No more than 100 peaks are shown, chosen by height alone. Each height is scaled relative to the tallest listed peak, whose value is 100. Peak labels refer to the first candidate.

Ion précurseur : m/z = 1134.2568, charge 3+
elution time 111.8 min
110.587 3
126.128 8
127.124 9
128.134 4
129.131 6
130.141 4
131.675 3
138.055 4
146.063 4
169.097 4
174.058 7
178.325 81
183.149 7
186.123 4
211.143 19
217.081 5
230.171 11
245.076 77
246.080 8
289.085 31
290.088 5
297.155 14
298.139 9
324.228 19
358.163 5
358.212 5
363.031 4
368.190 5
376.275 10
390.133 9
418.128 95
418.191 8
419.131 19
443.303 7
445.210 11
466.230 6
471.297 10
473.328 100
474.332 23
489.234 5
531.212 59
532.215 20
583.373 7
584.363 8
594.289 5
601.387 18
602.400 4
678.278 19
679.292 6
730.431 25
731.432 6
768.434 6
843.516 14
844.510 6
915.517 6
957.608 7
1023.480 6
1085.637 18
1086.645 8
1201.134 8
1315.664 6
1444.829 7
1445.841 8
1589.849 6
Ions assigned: y1 376.28; y2 473.33; y3 601.39; y4 730.43; y5 843.52; y7 1085.64; y10 1444.83; b1 174.06; b2 289.09; b3 418.13; b4 531.21; b5 678.28; y3-H2O 583.37; y3-NH3 584.36; a1 146.06; a3 390.13; PA internal 169.10; PL-CO internal 183.15; PL internal 211.14; DE-CO internal 217.08; DE internal 245.08; PAQ internal 297.16; PAE internal 298.14; PLI internal 324.23; DEL internal 358.16; LFP internal 358.21; PAQA internal 368.19; FPAE internal 445.21; PAEPA internal 466.23; LFPL internal 471.30; PYVE internal 489.23; PAEPAQ internal 594.29; tag ion 230.17; tag reporter 126.13; tag reporter 127.12; tag reporter 128.13; tag reporter 129.13; tag reporter 130.14; DE internal isotope 246.08; b2 isotope 290.09; b3 isotope 419.13; y2 isotope 474.33; b4 isotope 532.22; y4 isotope 731.43; y7 isotope 1086.65; y10 isotope 1445.84
Peptide matches:
1) (+42.01)-MDELFPLIFPAEPAQASGPYVEIIEQPK(+229.16) | strong
Cleavages seen: 12 of 27; Source protein: Transcription factor p65 (RELA, Q04206); Precursor neutral mass: 3399.749 Da; Residues the ladder does not order: P6-G18, P19-V21, E22-I23

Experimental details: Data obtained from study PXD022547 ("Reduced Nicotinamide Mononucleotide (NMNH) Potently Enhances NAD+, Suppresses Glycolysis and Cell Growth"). The sample derives from Homo sapiens. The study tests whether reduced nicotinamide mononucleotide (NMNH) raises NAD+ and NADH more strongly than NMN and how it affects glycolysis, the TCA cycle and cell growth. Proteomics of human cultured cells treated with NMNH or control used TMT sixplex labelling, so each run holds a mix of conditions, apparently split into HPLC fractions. Proteins were subjected to digestion with trypsin. Mass spectrometer Orbitrap Fusion Lumos, fragmentation HCD.